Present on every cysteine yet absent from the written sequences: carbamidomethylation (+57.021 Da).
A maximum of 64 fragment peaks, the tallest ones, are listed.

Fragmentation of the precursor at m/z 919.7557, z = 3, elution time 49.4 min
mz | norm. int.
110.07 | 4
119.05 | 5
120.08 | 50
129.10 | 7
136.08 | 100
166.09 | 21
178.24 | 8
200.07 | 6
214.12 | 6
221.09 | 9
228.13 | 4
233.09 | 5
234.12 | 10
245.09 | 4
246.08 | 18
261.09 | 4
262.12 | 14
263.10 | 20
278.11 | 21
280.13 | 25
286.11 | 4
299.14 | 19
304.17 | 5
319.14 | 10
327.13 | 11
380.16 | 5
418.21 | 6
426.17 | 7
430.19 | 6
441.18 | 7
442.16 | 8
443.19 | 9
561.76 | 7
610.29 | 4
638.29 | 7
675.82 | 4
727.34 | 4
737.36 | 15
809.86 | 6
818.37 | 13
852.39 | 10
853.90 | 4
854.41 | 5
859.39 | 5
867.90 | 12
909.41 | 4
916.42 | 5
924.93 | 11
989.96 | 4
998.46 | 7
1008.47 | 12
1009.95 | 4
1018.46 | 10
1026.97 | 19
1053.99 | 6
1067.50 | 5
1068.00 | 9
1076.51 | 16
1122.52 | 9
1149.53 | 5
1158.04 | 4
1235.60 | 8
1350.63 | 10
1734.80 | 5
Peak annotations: immonium Y (136.08), immonium F (120.08), y2 (280.13), y1 (166.09), y2-NH3 (263.10), b19²⁺ (1026.97), b20²⁺ (1076.51), y2-H2O (262.12), b15²⁺ (818.37), b16²⁺ (867.90), b9 (1008.47), b17²⁺ (924.93), b7 (852.39), b12 (1350.63), b19-NH3²⁺ (1018.46), b20-NH3²⁺ (1068.00), b10 (1122.52), y3 (443.19), b11 (1235.60), y3-NH3 (426.17), b18²⁺ (998.46), b10²⁺ (561.76), b4 (430.19), b15-NH3²⁺ (809.86), VN internal (214.12), b17-NH3²⁺ (916.42), b21-NH3²⁺ (1149.53), b16-NH3²⁺ (859.39), b20-H2O²⁺ (1067.50), b16 (1734.80), b18-NH3²⁺ (989.96), b8 (909.41), b21²⁺ (1158.04), immonium H (110.07), NL internal (228.13), b12²⁺ (675.82)
Proposed peptide: DKDAHVWGVNLDGNNVNFGVYYNF
Chance of being right: 0.99
PTMs: none | Calculated mass: 2756.2619 Da | Matched intensity: 68% | Backbone bonds with an ion: 16 of 23 | Neutral mass: 2756.245 Da

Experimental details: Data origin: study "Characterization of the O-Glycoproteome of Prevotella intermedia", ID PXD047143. Species of origin: Prevotella intermedia ATCC 25611 = DSM 20706. Experimental condition: strain: ATCC 25611. Enzyme used for proteolysis: trypsin. Note that the instrument was Orbitrap Fusion Lumos.